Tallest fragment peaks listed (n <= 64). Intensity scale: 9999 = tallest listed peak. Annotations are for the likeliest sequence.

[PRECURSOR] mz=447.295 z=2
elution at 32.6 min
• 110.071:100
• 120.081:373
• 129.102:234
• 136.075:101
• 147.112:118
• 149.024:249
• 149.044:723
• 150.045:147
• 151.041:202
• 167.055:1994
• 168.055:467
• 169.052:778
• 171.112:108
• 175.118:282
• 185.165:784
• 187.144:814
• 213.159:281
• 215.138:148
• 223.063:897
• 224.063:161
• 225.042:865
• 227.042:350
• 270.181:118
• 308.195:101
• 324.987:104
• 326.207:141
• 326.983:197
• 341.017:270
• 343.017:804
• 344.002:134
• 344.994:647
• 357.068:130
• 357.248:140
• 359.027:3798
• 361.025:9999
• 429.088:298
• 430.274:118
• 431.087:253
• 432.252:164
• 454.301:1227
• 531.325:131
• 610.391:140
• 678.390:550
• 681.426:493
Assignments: 129.102 -> y1-H2O, 147.112 -> y1, 185.165 -> a2, 213.159 -> b2, 357.248 -> y3, 454.301 -> y4, 610.391 -> y6, 681.426 -> y7
Assignment: VLAGVPPIK (prob. 90%)
Modified residues: none; Theoretical neutral mass: 892.5746 Da; Matched intensity: 11%; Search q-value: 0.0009; Neutral mass: 892.575 Da

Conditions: Protein cleavage by trypsin. The measurements used Q Exactive as the mass spectrometer and HCD for fragmentation.